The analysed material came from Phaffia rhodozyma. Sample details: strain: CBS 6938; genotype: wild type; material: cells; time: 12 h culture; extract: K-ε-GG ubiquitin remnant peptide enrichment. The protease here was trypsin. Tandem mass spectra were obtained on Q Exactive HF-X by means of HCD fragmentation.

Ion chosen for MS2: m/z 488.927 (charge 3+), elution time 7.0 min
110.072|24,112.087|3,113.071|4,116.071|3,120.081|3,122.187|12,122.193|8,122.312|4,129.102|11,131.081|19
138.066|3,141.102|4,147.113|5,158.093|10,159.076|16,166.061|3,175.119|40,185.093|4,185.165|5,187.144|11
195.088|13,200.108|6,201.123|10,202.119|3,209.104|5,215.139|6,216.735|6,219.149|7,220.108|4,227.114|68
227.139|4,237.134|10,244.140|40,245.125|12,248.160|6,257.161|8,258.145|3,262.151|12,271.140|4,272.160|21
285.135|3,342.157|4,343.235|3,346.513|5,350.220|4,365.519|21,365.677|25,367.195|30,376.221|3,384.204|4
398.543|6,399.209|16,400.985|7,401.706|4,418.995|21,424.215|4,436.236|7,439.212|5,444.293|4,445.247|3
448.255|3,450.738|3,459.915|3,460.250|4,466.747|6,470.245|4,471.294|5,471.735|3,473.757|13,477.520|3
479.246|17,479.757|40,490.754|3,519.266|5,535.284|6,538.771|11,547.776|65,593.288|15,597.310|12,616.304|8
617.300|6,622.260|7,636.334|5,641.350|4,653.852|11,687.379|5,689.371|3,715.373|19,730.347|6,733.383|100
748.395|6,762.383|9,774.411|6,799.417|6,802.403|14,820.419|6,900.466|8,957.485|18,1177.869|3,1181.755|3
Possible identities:
#1 SALVHGTSAK(gg)HSR | 0.99
Elemental formula: C60H101N23O20
Cleavages seen: 11 of 12
Protein match: Developmentally regulated gtp binding protein 1 (A0A0F7SJL1)
Position in protein: 336-348
Identified fragments:
* 175.119 = y1
* 262.151 = y2
* 399.209 = y3
* 200.108 = y3^2+
* 641.350 = y4
* 799.417 = y6
* 900.466 = y7
* 450.738 = y7^2+
* 957.485 = y8
* 479.246 = y8^2+
* 547.776 = y9^2+
* 597.310 = y10^2+
* 398.543 = y10^3+
* 653.852 = y11^2+
* 436.236 = y11^3+
* 689.371 = y12^2+
* 459.915 = y12^3+
* 159.076 = b2
* 272.160 = b3
* 158.093 = y1-NH3
* 244.140 = y2-H2O
* 245.125 = y2-NH3
* 470.245 = y8-H2O^2+
* 538.771 = y9-H2O^2+
* 131.081 = a2
* 350.220 = int LVH
* 110.072 = imm. H
* 112.087 = imm. R-NH3
* 460.250 = y12^3+ isotope
Looks chimeric with: SRPTSSVSR [z=2] - y5 535.284, b6 616.304, y6 636.334, b7 715.373, y7 733.383, b8 802.403